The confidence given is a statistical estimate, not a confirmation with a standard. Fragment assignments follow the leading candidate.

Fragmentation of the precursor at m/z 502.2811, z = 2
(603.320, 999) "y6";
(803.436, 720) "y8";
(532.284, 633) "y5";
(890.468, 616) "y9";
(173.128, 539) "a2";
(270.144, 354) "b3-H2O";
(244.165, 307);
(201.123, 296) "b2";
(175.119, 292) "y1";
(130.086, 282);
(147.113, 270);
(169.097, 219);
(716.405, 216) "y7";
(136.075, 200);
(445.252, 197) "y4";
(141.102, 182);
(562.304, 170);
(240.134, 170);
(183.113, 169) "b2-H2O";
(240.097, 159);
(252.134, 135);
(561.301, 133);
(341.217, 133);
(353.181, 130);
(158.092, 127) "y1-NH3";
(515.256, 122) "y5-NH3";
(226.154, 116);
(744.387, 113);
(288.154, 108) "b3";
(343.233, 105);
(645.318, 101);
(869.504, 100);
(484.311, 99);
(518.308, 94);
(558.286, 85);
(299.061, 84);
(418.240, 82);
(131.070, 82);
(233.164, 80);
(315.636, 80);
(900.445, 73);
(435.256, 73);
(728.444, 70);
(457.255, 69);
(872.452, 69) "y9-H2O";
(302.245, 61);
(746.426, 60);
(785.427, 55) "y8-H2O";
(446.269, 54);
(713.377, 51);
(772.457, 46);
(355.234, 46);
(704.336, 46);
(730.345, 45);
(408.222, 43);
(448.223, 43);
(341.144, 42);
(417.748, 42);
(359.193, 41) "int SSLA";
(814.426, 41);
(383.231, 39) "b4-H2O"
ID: ISSLASGNVR - firm, 99%
Modified residues: none; Calculated mass: 1002.5458 Da; Mass error: +1.8 ppm; Explained intensity: 55%; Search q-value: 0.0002; Protein: Activity-dependent neuroprotector homeobox protein (Adnp, Q9Z103); Position in protein: 287-296; Taxon: Mus musculus; Measured neutral mass: 1002.548 Da

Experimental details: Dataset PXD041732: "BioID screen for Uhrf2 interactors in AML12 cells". Sample: Mus musculus. The digestion used trypsin. Tandem mass spectra were obtained on Q Exactive HF.